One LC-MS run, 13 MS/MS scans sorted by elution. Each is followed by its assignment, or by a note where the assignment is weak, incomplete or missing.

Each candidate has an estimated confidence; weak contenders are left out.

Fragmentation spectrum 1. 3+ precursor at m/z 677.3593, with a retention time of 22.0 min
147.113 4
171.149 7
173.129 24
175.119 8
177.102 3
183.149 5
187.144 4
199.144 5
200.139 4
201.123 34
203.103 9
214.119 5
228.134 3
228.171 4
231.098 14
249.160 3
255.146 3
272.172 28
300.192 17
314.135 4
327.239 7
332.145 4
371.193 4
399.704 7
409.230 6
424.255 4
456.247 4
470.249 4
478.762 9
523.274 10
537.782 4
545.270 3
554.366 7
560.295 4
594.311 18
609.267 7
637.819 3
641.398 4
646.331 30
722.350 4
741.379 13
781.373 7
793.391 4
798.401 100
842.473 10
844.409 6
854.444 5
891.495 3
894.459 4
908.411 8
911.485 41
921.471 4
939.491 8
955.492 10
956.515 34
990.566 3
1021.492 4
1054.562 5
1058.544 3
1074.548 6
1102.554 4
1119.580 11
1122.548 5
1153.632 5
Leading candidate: KVVNLSSNNYLGFANHPR
Conf.: 75%
Peak identities: 171.15 = internal-VV-CO, 173.13 = internal-LS-CO, 175.12 = y1, 199.14 = internal-VV, 200.14 = internal-NL-CO, 201.12 = internal-LS, 214.12 = internal-VN, 228.13 = internal-NL, 228.17 = b2, 255.15 = y2-NH3, 272.17 = y2, 327.24 = b3, 371.19 = y6++, 399.70 = y7++, 409.23 = y3, 424.26 = b4-NH3, 456.25 = y8++, 470.25 = b9-NH3++, 478.76 = b9++, 523.27 = y4, 537.78 = y9++, 554.37 = b5, 560.30 = b10++, 594.31 = y5, 641.40 = b6, 741.38 = y6, 781.37 = y7-NH3, 798.40 = y7, 842.47 = b8, 894.46 = y8-NH3, 911.49 = y8, 939.49 = b9-NH3, 956.52 = b9, 1074.55 = y9, 1102.55 = b10-NH3, 1119.58 = b10

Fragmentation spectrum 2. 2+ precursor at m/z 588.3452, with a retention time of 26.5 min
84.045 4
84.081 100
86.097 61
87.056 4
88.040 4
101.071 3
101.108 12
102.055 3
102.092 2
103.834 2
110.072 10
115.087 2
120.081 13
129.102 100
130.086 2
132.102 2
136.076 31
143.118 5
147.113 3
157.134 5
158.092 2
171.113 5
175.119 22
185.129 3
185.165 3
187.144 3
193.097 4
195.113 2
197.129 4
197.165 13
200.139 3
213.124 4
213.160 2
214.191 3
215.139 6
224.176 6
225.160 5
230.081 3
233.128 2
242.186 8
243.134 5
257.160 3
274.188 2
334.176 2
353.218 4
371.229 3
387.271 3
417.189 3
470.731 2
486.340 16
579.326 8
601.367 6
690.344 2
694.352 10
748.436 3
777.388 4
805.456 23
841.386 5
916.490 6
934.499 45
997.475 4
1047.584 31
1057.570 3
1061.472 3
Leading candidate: none found

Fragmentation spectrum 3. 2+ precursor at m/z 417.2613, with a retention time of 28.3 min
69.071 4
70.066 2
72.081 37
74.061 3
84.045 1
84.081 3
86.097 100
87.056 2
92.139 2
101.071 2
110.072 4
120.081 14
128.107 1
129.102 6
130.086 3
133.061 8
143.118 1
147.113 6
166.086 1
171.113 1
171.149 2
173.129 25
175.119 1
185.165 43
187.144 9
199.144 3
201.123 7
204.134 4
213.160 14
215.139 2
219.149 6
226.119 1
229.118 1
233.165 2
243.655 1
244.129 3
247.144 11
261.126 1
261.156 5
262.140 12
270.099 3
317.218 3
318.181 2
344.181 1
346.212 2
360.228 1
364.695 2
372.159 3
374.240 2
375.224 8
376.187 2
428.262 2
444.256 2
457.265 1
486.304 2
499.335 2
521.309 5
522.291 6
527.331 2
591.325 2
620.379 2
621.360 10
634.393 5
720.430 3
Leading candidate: IVVFLN(+0.98)K
Conf.: 98%
Peak identities: 72.08 = imm V, 84.08 = imm K-NH3, 86.10 = imm L/I, 120.08 = imm F, 129.10 = y1-H2O, 130.09 = y1-NH3, 147.11 = y1, 171.15 = internal-VV-CO, 185.17 = a2, 199.14 = internal-VV, 201.12 = internal-LN(+0.98)-CO, 213.16 = b2, 219.15 = internal-VF-CO, 229.12 = internal-LN(+0.98), 244.13 = y2-H2O, 247.14 = internal-VF, 262.14 = y2, 346.21 = internal-VVF, 360.23 = internal-VFL, 375.22 = y3, 376.19 = internal-FLN(+0.98), 522.29 = y4, 621.36 = y5, 720.43 = y6

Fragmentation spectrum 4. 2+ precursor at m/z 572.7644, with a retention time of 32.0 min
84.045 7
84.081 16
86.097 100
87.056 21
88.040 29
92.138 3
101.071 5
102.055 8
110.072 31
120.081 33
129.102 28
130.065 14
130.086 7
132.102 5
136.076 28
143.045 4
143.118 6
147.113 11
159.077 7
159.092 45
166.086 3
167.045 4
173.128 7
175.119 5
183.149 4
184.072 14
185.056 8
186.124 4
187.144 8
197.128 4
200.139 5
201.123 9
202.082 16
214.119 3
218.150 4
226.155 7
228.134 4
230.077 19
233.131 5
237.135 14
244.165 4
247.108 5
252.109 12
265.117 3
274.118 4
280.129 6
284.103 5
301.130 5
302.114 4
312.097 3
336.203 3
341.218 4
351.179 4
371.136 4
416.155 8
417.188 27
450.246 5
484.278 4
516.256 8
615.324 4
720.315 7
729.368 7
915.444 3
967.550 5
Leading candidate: NDWNVVHNF
Conf.: 99%
Peak identities: 87.06 = a1, 88.04 = imm D, 110.07 = imm H, 120.08 = imm F, 159.09 = imm W, 166.09 = y1, 202.08 = a2, 230.08 = b2, 280.13 = y2, 336.20 = internal-VVH, 351.18 = internal-VHN, 416.16 = b3, 417.19 = y3, 450.25 = internal-NVVH, 516.26 = y4, 615.32 = y5, 729.37 = y6, 915.44 = y7

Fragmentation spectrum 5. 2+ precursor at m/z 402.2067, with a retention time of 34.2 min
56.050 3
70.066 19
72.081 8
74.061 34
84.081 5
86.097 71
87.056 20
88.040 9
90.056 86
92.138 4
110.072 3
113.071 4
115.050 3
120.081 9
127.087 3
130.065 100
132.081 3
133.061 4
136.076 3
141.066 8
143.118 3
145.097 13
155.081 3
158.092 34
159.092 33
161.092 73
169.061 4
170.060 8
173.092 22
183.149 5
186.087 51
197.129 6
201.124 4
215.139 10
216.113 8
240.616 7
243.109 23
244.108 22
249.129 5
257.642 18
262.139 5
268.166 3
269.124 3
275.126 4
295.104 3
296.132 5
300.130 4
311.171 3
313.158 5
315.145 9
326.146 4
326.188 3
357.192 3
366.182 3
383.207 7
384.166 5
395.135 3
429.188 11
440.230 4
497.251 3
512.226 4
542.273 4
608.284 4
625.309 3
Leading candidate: NAGWLTAA
Conf.: 99%
Peak identities: 74.06 = imm T, 86.10 = imm L/I, 87.06 = a1, 90.06 = y1, 145.10 = internal-TA-CO, 155.08 = internal-TA-H2O, 158.09 = a2, 159.09 = imm W, 161.09 = y2, 169.06 = b2-NH3, 173.09 = internal-TA, 186.09 = b2, 197.13 = internal-LT-H2O, 215.14 = internal-LT, 216.11 = internal-GW-CO, 243.11 = b3, 244.11 = internal-GW, 262.14 = y3, 315.15 = internal-AGW, 357.19 = internal-GWL, 429.19 = b4, 542.27 = b5, 625.31 = b6-H2O

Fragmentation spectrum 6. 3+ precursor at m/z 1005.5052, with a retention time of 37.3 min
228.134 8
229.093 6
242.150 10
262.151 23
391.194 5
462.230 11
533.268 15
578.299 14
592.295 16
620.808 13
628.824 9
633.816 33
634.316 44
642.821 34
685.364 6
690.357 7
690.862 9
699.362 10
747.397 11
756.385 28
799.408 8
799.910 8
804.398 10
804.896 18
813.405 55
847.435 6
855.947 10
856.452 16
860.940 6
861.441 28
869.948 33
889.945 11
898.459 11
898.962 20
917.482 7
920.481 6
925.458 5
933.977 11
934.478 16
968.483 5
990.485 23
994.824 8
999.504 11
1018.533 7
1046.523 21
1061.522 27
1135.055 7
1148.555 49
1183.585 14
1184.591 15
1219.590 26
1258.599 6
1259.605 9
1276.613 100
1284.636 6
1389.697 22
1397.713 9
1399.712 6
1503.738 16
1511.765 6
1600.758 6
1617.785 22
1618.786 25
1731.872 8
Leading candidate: LGAYQ(+0.98)NRLEHTINNLGASAENLTAAESR
Conf.: 55%
Runners-up: LGAYQN(+0.98)RLEHTINNLGASAENLTAAESR, probability 40%
Peak identities, taking the likeliest candidate: 228.13 = internal-IN, 229.09 = internal-NN, 242.15 = b3, 262.15 = y2, 391.19 = y3, 462.23 = y4, 533.27 = y5, 592.30 = b10++, 633.82 = b11-H2O++, 634.32 = y6, 642.82 = b11++, 690.36 = b12-H2O++, 690.86 = b12-H2O++ M+1, 699.36 = b12++, 747.40 = y7, 756.39 = b13++, 804.40 = b7, 804.90 = b14-NH3++, 813.41 = b14++, 860.94 = b15-H2O++, 861.44 = y8, 869.95 = b15++, 889.95 = b16-NH3++, 898.46 = b16++, 898.96 = b16++ M+1, 917.48 = b8, 925.46 = b17-NH3++, 933.98 = b17++, 934.48 = b17++ M+1, 968.48 = b18-H2O++, 990.49 = y9, 999.50 = prec-H2O+++, 1018.53 = a9, 1046.52 = b9, 1061.52 = y10, 1148.56 = y11, 1183.59 = b10, 1184.59 = b10 M+1, 1219.59 = y12, 1258.60 = y13-H2O, 1259.61 = y13-H2O M+1, 1276.61 = y13, 1284.64 = b11, 1389.70 = y14, 1397.71 = b12, 1503.74 = y15, 1511.77 = b13, 1600.76 = y16-NH3, 1617.79 = y16, 1618.79 = y16 M+1

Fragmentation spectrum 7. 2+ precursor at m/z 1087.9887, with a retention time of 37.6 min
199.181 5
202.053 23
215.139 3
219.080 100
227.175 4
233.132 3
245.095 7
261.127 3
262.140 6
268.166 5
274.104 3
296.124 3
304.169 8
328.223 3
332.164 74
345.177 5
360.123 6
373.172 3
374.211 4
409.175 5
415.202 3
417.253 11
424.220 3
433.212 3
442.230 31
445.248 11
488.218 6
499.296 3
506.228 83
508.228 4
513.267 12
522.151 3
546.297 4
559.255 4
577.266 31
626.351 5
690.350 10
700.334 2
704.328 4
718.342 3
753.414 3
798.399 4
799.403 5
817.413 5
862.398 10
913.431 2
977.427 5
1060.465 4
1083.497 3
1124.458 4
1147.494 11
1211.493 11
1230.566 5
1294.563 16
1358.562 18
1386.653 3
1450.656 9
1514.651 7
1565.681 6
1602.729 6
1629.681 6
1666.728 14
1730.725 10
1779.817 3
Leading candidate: AM(+15.99)IITDGVFSM(+31.99)DGDIAPMDK
Conf.: 60%
Runners-up: AM(+15.99)IITDGVFSMDGDIAPM(+31.99)DK, probability 30%
Peak identities, taking the likeliest candidate: 199.18 = internal-II-CO, 215.14 = internal-IT, 219.08 = b2, 227.18 = internal-II, 233.13 = internal-M(+15.99)I-CO, 261.13 = internal-M(+15.99)I, 262.14 = y2, 268.17 = b3-CH4SO, 274.10 = internal-TDG, 304.17 = a3, 328.22 = internal-IIT, 332.16 = b3, 373.17 = internal-TDGV, 374.21 = internal-M(+15.99)II, 417.25 = a4, 445.25 = b4, 546.30 = b5, 690.35 = a7, 700.33 = b7-H2O, 718.34 = b7, 753.41 = b8-CH4SO, 799.40 = b8-H2O, 817.41 = b8, 1124.46 = y10, 1211.49 = y11, 1358.56 = y12, 1514.65 = y14, 1629.68 = y15, 1730.73 = y16

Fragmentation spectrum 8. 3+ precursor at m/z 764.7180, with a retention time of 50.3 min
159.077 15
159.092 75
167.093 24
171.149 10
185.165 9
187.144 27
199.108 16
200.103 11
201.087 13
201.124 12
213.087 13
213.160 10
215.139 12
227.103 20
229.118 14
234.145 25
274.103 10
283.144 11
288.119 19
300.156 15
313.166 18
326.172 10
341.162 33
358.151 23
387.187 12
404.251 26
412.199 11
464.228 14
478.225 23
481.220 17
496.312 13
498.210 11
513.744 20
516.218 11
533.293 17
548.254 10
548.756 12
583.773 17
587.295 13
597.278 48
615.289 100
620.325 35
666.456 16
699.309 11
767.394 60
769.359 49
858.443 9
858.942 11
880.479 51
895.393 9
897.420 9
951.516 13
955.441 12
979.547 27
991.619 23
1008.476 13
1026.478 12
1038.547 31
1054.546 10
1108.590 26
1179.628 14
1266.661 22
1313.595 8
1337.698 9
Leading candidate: (+57.02)-HYASVPGWASAEVIFSEGLSK
Conf.: 40%
Runners-up: H(+57.02)YASVPGWASAEVIFSEGLSK, probability 30%
Peak identities, taking the likeliest candidate: 159.08 = internal-AS, 159.09 = imm W, 167.09 = a1, 185.17 = internal-VI-CO, 201.09 = internal-AE, 201.12 = internal-LS, 213.16 = internal-VI, 229.12 = internal-EV, 234.15 = y2, 274.10 = internal-SEG, 288.12 = internal-SAE, 300.16 = internal-AEV, 341.16 = internal-PGW, 358.15 = b2, 387.19 = internal-SAEV, 404.25 = y4, 412.20 = internal-PGWA, 478.23 = b8++, 498.21 = b4-H2O, 513.74 = b9++, 516.22 = b4, 533.29 = y5, 548.25 = b10-H2O++, 548.76 = b10-H2O++ M+1, 583.77 = b11-H2O++, 587.30 = a5, 597.28 = b5-H2O, 615.29 = b5, 620.33 = y6, 767.39 = y7, 769.36 = b7, 880.48 = y8, 955.44 = b8, 979.55 = y9, 1008.48 = b9-H2O, 1026.48 = b9, 1108.59 = y10, 1179.63 = y11, 1266.66 = y12, 1313.60 = b12, 1337.70 = y13

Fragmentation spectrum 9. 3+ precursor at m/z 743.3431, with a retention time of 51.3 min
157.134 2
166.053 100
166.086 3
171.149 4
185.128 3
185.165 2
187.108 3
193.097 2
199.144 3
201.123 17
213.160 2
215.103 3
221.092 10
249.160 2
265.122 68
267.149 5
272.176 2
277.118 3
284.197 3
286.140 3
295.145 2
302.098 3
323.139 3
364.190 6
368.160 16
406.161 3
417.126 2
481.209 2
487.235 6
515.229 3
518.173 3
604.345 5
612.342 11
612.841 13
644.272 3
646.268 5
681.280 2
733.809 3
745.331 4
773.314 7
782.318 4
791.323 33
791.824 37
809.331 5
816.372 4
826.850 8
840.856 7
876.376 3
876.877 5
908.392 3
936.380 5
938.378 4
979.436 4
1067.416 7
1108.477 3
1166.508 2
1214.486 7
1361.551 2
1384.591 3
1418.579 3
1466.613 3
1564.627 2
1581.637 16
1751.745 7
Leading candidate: YGFFEEYKTDDADVAIVVM(+15.99)
Conf.: 99%
Peak identities: 157.13 = internal-AI-CO, 166.05 = y1, 171.15 = internal-VV-CO, 185.13 = internal-AI, 185.17 = internal-IV-CO, 187.11 = internal-DV-CO, 193.10 = a2, 199.14 = internal-VV, 201.12 = y2-CH4SO, 213.16 = internal-IV, 215.10 = internal-DV, 221.09 = b2, 265.12 = y2, 267.15 = internal-FF-CO, 277.12 = internal-FE, 284.20 = internal-VAI, 286.14 = internal-ADV, 295.15 = internal-FF, 302.10 = internal-DDA, 364.19 = y3, 368.16 = b3, 406.16 = internal-FEE, 417.13 = internal-DDAD, 481.21 = internal-GFFE, 487.24 = a4, 515.23 = b4, 644.27 = b5, 733.81 = b12++, 773.31 = b6, 782.32 = b13-H2O++, 791.32 = b13++, 791.82 = b13++ M+1, 840.86 = b14++, 876.38 = b15++, 876.88 = b15++ M+1, 936.38 = b7, 1466.61 = b12, 1581.64 = b13, 1751.75 = b15

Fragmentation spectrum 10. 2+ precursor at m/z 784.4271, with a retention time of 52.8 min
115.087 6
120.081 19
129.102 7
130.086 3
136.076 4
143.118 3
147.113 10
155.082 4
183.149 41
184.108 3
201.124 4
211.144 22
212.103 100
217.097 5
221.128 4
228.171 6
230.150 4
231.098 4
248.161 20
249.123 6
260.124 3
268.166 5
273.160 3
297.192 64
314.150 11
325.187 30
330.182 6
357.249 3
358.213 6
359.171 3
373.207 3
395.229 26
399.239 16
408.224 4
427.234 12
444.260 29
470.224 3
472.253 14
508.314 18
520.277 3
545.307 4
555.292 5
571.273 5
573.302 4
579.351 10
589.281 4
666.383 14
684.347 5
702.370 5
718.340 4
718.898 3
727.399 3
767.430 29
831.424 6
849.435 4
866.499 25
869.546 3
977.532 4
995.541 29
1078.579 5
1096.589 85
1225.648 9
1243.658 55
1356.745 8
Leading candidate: GGPLFTEVTSALFTK
Conf.: 99%
Peak identities: 120.08 = imm F, 129.10 = y1-H2O, 130.09 = y1-NH3, 147.11 = y1, 155.08 = internal-GP, 183.15 = internal-PL-CO, 184.11 = a3, 201.12 = internal-VT, 211.14 = internal-PL, 212.10 = b3, 221.13 = internal-FT-CO, 230.15 = y2-H2O, 231.10 = internal-TE, 248.16 = y2, 249.12 = internal-FT, 260.12 = internal-TSA, 268.17 = internal-GPL, 297.19 = a4, 325.19 = b4, 358.21 = internal-PLF, 373.21 = internal-TSAL, 395.23 = y3, 444.26 = a5, 472.25 = b5, 508.31 = y4, 545.31 = a6, 555.29 = b6-H2O, 573.30 = b6, 579.35 = y5, 666.38 = y6, 727.40 = y13++, 767.43 = y7, 866.50 = y8, 977.53 = y9-H2O, 995.54 = y9, 1078.58 = y10-H2O, 1096.59 = y10, 1225.65 = y11-H2O, 1243.66 = y11, 1356.75 = y12

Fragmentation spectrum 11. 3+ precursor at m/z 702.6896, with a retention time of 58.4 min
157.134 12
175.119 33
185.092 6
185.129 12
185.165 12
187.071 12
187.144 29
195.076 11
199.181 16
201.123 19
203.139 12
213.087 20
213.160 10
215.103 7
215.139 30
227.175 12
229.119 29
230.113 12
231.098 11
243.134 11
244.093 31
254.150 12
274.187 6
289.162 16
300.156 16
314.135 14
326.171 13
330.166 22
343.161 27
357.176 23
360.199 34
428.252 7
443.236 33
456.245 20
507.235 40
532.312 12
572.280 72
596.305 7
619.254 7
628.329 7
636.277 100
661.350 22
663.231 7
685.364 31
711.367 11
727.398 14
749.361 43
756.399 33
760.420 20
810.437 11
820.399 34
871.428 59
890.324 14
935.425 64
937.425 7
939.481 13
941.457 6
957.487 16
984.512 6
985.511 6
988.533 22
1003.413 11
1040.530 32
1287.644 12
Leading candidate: VN(+0.98)QIGTLTETLDAIEM(+15.99)ANR
Conf.: 95%
Peak identities: 175.12 = y1, 215.10 = b2, 289.16 = y2, 300.16 = internal-LDA, 330.17 = internal-TLD, 343.16 = b3, 357.18 = internal-N(+0.98)QI, 360.20 = y3, 428.25 = a4, 443.24 = y4-CH4SO, 456.25 = b4, 507.24 = y4, 572.28 = y5-CH4SO, 596.31 = b6-H2O, 619.25 = y5-NH3, 636.28 = y5, 685.36 = y6-CH4SO, 727.40 = b7, 749.36 = y6, 756.40 = y7-CH4SO, 810.44 = b8-H2O, 820.40 = y7, 871.43 = y8-CH4SO, 935.43 = y8, 939.48 = b9-H2O, 957.49 = b9, 984.51 = y9-CH4SO, 985.51 = y9-CH4SO M+1, 1040.53 = b10-H2O

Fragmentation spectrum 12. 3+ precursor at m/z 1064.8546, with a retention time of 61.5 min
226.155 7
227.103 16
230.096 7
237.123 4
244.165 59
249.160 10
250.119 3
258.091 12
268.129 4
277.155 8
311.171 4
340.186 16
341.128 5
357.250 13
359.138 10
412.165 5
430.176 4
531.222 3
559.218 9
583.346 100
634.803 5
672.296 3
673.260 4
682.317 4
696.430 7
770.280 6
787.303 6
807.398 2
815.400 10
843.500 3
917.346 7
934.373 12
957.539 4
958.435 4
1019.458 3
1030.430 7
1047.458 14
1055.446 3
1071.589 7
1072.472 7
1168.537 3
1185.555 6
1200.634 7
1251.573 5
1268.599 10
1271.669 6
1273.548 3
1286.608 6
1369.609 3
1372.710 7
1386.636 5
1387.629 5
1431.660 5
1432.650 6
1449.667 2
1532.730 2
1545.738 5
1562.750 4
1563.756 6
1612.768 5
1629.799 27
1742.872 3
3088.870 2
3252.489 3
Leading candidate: YLANGYFENITYLPC(+57.02)TAENNFIPELPK isolated at M+1
Conf.: 99%
Peak identities: 226.16 = y2-H2O, 227.10 = internal-PE, 230.10 = internal-PC(+57.02)-CO, 244.17 = y2, 249.16 = a2, 258.09 = internal-PC(+57.02), 277.16 = b2, 340.19 = internal-IPE, 341.13 = internal-PC(+57.02)T-H2O, 357.25 = y3, 359.14 = internal-PC(+57.02)T, 430.18 = internal-PC(+57.02)TA, 559.22 = internal-PC(+57.02)TAE, 583.35 = y5, 673.26 = internal-PC(+57.02)TAEN, 682.32 = b6, 696.43 = y6, 815.40 = y14++, 843.50 = y7, 957.54 = y8, 958.44 = b8, 1055.45 = b9-NH3, 1071.59 = y9, 1072.47 = b9, 1168.54 = b10-NH3, 1185.56 = b10, 1200.63 = y10, 1268.60 = b11-H2O, 1271.67 = y11, 1286.61 = b11, 1372.71 = y12, 1431.66 = b12-H2O, 1432.65 = b12-NH3, 1449.67 = b12, 1532.73 = y13, 1545.74 = b13-NH3, 1562.75 = b13, 1563.76 = b13 M+1, 1612.77 = y14-NH3, 1629.80 = y14, 1742.87 = y15

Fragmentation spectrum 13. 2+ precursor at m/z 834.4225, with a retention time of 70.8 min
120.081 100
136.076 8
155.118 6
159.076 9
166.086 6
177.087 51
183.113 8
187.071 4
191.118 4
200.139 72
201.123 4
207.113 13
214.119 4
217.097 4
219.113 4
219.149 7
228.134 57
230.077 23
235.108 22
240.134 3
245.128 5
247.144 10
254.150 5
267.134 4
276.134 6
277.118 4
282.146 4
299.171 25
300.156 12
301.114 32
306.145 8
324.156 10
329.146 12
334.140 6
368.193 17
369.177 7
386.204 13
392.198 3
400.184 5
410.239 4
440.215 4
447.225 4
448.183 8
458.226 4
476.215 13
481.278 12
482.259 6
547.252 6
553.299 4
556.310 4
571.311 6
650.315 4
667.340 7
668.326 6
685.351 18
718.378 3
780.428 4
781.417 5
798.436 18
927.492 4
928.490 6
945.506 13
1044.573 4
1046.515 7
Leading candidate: NIASLGEIFVNDAFSA
Conf.: 99%
Peak identities: 120.08 = imm F, 159.08 = y2-H2O, 177.09 = y2, 183.11 = internal-SL-H2O, 187.07 = internal-GE, 191.12 = internal-AF-CO, 200.14 = a2, 201.12 = internal-SL, 207.11 = internal-FS-CO, 214.12 = internal-VN, 217.10 = internal-FS-H2O, 219.11 = internal-AF, 219.15 = internal-FV-CO, 228.13 = b2, 230.08 = internal-ND, 235.11 = internal-FS, 247.14 = internal-FV, 282.15 = b3-NH3, 299.17 = b3, 300.16 = internal-LGE, 301.11 = internal-NDA, 306.15 = y3-H2O, 324.16 = y3, 329.15 = internal-VND, 334.14 = internal-DAF, 368.19 = b4-H2O, 369.18 = b4-NH3, 386.20 = b4, 400.18 = internal-VNDA, 447.23 = internal-GEIF, 448.18 = internal-NDAF, 476.22 = internal-FVND, 481.28 = b5-H2O, 482.26 = b5-NH3, 556.31 = b6, 667.34 = b7-H2O, 668.33 = b7-NH3, 685.35 = b7, 780.43 = b8-H2O, 781.42 = b8-NH3, 798.44 = b8, 927.49 = b9-H2O, 945.51 = b9, 1044.57 = b10

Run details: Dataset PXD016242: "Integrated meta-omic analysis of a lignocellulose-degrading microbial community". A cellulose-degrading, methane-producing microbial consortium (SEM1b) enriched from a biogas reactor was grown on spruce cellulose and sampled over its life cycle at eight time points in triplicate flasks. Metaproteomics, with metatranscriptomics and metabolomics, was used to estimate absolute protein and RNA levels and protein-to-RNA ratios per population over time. The sample: organism: SEM1b microbial consortium (Ruminiclostridium thermocellum, Coprothermobacter proteolyticus, Methanothermobacter thermautotrophicus and others); material: cells from culture; medium: spruce cellulose medium; time: 38 h. Proteolysis: trypsin. The measurements used Q Exactive as the mass spectrometer and HCD for fragmentation.